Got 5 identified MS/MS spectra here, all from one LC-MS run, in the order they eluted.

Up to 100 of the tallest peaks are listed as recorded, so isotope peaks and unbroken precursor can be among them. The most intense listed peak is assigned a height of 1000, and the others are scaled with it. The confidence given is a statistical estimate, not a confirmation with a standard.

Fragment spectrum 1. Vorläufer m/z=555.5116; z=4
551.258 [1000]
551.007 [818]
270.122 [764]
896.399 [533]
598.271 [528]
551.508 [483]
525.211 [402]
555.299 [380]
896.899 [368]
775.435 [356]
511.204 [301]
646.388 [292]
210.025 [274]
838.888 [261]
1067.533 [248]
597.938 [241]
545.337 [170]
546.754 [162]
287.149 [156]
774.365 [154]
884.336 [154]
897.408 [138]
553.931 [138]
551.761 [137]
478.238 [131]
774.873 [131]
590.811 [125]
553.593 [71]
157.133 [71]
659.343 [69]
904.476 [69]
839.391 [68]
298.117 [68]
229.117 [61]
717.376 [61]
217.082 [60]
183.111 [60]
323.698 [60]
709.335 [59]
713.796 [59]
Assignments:
545.34	y(4)
646.39	y(5) +T
323.70	y(5)++
775.44	y(6) +E
904.48	y(7) +E
1067.53	y(8) +Y
590.81	y(9)++ +L
659.34	y(10)++ +H
478.24	y(11)+++ +D
774.37	y(12)++ +D
838.89	y(13)++ +E
896.40	y(14)++ +D
597.94	y(14)+++
298.12	b(2)-NH3
884.34	b(7)-H2O
511.20	b(8)-H2O++
713.80	b(11)-H2O++
287.15	a(2)
551.01	p-H2O++++
551.26	p-NH3++++
229.12	int(LD)
551.51	p-NH3++++ iso1
551.76	p-NH3++++ iso2
774.87	y(12)++ iso1
839.39	y(13)++ iso1
896.90	y(14)++ iso1
897.41	y(14)++ iso2
Interpretation: QWLDEDDHLYEETLREK
Posterior probability: 0.99
Matched intensity: 69% | Cleavages seen: 11 of 16 | Neutral mass: 2218.017 Da

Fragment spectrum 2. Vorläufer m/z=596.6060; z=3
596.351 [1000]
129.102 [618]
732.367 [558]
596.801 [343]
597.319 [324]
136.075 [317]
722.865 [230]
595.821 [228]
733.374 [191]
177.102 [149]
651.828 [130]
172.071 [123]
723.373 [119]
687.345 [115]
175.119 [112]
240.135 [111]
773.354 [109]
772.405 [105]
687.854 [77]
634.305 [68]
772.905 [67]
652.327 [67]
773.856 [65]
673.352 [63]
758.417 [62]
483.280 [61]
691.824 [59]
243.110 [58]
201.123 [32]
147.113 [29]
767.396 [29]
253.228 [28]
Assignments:
175.12	y(1) +R
732.37	y(6)
634.31	y(10)++
691.82	y(11)++ +D
773.35	y(12)++ +Y
172.07	b(2) +NG
243.11	b(3) +A
136.08	imm(Y)
733.37	y(6) iso1
773.86	y(12)++ iso1
Interpretation: NGAYDFMEKPFSPER
Posterior probability: 0.90
Matched intensity: 29% | Cleavages seen: 6 of 14 | Neutral mass: 1786.796 Da

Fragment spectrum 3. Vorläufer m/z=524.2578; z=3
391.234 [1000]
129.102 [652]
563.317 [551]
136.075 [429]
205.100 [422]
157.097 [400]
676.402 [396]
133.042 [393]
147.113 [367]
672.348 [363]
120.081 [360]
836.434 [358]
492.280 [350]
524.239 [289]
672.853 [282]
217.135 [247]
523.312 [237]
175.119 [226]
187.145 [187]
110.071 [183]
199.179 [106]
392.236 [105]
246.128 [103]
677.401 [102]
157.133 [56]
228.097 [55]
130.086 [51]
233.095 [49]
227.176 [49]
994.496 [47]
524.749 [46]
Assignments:
147.11	y(1) +K
391.23	y(3) +PF
492.28	y(4) +T
563.32	y(5) +A
676.40	y(6) +L
836.43	y(7) +C[+57.0215]
994.50	y(9) +SA
233.10	b(2) +TM
129.10	y(1)-H2O
130.09	y(1)-NH3
205.10	a(2)
120.08	imm(F)
133.04	imm(C(cam))
392.24	y(3) iso1
677.40	y(6) iso1
Interpretation: TMGSTVSAC[+57.0215]LATPFK
Posterior probability: 0.99
Matched intensity: 61% | Cleavages seen: 8 of 14 | Neutral mass: 1569.752 Da

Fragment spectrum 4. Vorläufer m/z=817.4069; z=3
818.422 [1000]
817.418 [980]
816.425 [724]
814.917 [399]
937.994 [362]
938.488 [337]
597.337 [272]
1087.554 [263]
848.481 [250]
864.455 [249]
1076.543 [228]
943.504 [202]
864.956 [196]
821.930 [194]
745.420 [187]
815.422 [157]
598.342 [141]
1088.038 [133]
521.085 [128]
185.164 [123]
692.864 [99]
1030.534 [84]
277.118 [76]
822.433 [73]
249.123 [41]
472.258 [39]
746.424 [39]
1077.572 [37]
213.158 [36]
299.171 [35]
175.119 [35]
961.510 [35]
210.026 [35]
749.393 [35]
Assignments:
175.12	y(1) +R
692.86	y(12)++
749.39	y(13)++ +I
814.92	y(14)++ +M
864.46	y(15)++ +V
937.99	y(16)++ +F
1030.53	y(18)++ +GQ
1087.55	y(19)++ +N
277.12	b(2) +FE
249.12	a(2)
299.17	int(GLQ)
815.42	y(14)++ iso1
864.96	y(15)++ iso1
938.49	y(16)++ iso1
Interpretation: FENGQFVMIGLQQDNGRPLMR
Posterior probability: 0.90
Matched intensity: 33% | Cleavages seen: 8 of 20 | Neutral mass: 2449.199 Da

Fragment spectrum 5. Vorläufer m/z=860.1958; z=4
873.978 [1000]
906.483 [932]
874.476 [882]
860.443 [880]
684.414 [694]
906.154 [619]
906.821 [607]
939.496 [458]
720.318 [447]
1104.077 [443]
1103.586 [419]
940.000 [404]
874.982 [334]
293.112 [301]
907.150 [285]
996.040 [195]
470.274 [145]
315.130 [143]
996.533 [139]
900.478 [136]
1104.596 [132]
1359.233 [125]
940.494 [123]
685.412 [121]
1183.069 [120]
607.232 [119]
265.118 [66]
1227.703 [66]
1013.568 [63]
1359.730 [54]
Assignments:
684.41	y(6)
1013.57	y(9) +TID
1227.70	y(11) +TL
873.98	y(16)++
939.50	y(17)++ +M
996.04	y(18)++ +L
293.11	b(2) +YE
607.23	b(5) +ADQ
720.32	b(6) +I
265.12	a(2)
315.13	int(ADQ)
685.41	y(6) iso1
874.48	y(16)++ iso1
874.98	y(16)++ iso2
940.00	y(17)++ iso1
940.49	y(17)++ iso2
996.53	y(18)++ iso1
Interpretation: YEADQIGADATLAQLMPDGHLTLTIDPVKGQR
Posterior probability: 0.90
Matched intensity: 53% | Cleavages seen: 9 of 31 | Neutral mass: 3436.754 Da

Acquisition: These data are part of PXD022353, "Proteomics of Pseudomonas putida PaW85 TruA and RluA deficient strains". Source species: Pseudomonas putida KT2440. Conditions of this sample: strain: PaW85 (KT2440 isogenic); material: whole cells; genotype: truA deletion; medium: M9 glucose + casamino acids; time: mid-log phase. Digest: trypsin. Measured on LTQ Orbitrap XL.